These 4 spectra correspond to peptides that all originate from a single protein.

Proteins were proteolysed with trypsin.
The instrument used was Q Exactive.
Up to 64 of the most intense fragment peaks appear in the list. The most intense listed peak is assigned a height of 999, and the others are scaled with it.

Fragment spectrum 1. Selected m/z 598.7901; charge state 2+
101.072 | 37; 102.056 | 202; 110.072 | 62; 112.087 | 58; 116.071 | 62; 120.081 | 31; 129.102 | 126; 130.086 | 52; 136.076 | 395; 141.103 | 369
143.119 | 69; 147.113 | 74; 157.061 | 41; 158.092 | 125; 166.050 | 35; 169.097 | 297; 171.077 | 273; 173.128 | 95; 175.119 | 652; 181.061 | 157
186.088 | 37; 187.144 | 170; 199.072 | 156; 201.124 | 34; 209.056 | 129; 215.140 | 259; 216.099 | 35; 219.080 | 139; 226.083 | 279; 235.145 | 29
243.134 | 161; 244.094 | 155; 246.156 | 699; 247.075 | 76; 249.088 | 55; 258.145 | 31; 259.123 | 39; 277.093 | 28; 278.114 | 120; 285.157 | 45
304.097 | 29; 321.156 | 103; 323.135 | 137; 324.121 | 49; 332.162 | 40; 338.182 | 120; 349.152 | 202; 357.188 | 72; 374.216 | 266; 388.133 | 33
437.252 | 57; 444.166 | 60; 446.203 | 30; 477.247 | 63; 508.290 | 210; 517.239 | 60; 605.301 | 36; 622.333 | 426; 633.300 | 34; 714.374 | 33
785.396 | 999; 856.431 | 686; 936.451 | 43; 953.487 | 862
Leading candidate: ENPAYNAVYR
Estimated confidence: 99%
Not ruled out: none
Assigned peaks: 102.06 -> a1; 112.09 -> imm R-NH3; 136.08 -> imm Y; 141.10 -> internal PA-CO; 158.09 -> y1-NH3; 169.10 -> internal PA; 175.12 -> y1; 186.09 -> internal NA; 216.10 -> a2; 226.08 -> b2-H2O; 244.09 -> b2; 278.11 -> internal YN; 285.16 -> internal NAV; 321.16 -> y2-NH3; 323.14 -> b3-H2O; 324.12 -> b3-NH3; 332.16 -> internal PAY; 338.18 -> y2; 349.15 -> internal AYN; 437.25 -> y3; 446.20 -> internal NPAY; 477.25 -> y8++; 508.29 -> y4; 517.24 -> internal PAYNA; 605.30 -> y5-NH3; 622.33 -> y5; 785.40 -> y6; 856.43 -> y7; 936.45 -> y8-NH3; 953.49 -> y8

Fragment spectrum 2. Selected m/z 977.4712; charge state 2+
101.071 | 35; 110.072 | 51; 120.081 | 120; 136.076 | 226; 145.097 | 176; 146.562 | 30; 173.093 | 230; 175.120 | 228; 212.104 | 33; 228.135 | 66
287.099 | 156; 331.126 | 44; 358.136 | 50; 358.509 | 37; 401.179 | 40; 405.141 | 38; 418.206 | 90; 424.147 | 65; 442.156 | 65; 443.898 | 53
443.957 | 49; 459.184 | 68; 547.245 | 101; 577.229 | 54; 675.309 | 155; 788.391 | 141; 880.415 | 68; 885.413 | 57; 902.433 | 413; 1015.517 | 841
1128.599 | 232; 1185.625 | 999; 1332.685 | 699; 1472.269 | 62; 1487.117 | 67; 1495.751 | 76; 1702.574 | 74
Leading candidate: TAGNDYFGIINLQENER
Estimated confidence: 99%
Not ruled out: none
Assigned peaks: 101.07 -> imm Q; 120.08 -> imm F; 136.08 -> imm Y; 145.10 -> a2; 173.09 -> b2; 175.12 -> y1; 212.10 -> b3-H2O; 228.14 -> internal IN; 287.10 -> internal GND; 358.14 -> internal AGND; 401.18 -> y3-NH3; 418.21 -> y3; 442.16 -> b5-NH3; 459.18 -> b5; 547.25 -> y4; 675.31 -> y5; 788.39 -> y6; 885.41 -> y7-NH3; 902.43 -> y7; 1015.52 -> y8; 1128.60 -> y9; 1185.63 -> y10; 1332.69 -> y11; 1495.75 -> y12

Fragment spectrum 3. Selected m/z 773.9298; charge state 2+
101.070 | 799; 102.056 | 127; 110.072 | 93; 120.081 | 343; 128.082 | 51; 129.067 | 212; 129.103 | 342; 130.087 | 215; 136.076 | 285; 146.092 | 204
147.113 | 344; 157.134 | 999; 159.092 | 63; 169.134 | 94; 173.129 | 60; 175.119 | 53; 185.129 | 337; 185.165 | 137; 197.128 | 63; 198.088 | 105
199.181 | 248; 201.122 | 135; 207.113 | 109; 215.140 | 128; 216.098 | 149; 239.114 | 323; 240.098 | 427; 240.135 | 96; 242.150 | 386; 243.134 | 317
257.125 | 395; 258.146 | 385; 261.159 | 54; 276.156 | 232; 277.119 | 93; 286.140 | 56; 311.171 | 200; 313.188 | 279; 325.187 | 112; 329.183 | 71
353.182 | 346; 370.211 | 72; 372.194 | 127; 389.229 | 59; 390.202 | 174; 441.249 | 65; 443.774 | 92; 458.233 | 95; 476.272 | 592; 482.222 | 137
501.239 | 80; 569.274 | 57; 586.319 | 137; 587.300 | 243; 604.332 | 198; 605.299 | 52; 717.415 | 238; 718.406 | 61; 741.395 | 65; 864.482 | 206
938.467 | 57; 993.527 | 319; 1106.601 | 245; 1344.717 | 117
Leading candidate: AIQQLEFIQSIEK
Estimated confidence: 99%
Not ruled out: none
Assigned peaks: 101.07 -> imm Q; 102.06 -> imm E; 120.08 -> imm F; 129.10 -> y1-H2O; 130.09 -> y1-NH3; 147.11 -> y1; 157.13 -> a2; 173.13 -> internal SI-CO; 185.13 -> b2; 198.09 -> internal QS-H2O; 201.12 -> internal SI; 215.14 -> internal LE-CO; 216.10 -> internal QS; 242.15 -> internal IQ; 243.13 -> internal LE; 257.13 -> internal QQ; 258.15 -> y2-H2O; 261.16 -> internal FI; 276.16 -> y2; 277.12 -> internal EF; 311.17 -> internal IQS-H2O; 313.19 -> b3; 329.18 -> internal IQS; 370.21 -> internal IQQ; 372.19 -> internal LEF-H2O; 390.20 -> internal LEF; 441.25 -> b4; 476.27 -> y4; 586.32 -> y5-H2O; 587.30 -> y5-NH3; 604.33 -> y5; 717.42 -> y6; 864.48 -> y7; 993.53 -> y8; 1344.72 -> y11-H2O

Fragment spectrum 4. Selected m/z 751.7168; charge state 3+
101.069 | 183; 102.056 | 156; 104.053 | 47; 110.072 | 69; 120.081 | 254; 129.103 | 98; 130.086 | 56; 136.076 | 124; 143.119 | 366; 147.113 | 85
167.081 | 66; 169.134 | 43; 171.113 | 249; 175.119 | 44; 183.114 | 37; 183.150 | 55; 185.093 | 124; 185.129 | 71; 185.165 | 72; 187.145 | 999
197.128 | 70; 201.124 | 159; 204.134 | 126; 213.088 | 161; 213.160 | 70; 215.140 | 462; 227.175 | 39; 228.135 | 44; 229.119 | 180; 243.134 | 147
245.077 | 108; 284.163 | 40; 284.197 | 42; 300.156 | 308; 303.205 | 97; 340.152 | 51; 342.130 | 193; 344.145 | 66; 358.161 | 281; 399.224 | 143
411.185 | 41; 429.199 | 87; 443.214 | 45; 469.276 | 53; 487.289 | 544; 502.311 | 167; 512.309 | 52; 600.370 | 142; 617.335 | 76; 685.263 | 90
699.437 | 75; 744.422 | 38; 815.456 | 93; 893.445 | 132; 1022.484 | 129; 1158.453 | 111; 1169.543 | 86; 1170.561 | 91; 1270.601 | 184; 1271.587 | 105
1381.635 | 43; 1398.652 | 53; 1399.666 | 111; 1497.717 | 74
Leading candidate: TLLEDIAVQTFEFEDAQRK
Estimated confidence: 90%
Not ruled out: none
Assigned peaks: 102.06 -> imm E; 120.08 -> imm F; 129.10 -> y1-H2O; 130.09 -> y1-NH3; 147.11 -> y1; 187.15 -> a2; 197.13 -> b2-H2O; 215.14 -> b2; 284.20 -> internal IAV; 340.15 -> internal LED-H2O; 358.16 -> internal LED; 429.20 -> internal EDIA; 502.31 -> y4; 617.34 -> y5; 893.45 -> y7; 1022.48 -> y8; 1169.54 -> y9; 1270.60 -> y10; 1381.64 -> y11-NH3; 1398.65 -> y11; 1497.72 -> y12
Probably co-isolated: GLEVLIMPDEIDDIVIPSVGK/3 at m/z 751.41, with 171.11 -> b2; 204.13 -> y2; 300.16 -> b3; 399.22 -> b4; 487.29 -> y5; 512.31 -> b5; 600.37 -> y6; 699.44 -> y7

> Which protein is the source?
Tetratricopeptide repeat protein (HMPREF9195_01450, A0AA87TER6, Treponema medium).

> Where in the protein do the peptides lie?
ENPAYNAVYR (51-60), TLLEDIAVQTFEFEDAQRK (298-316), AIQQLEFIQSIEK (372-384), TAGNDYFGIINLQENER (477-493).

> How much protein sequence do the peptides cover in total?
Coverage = 59/664 residues = 9%.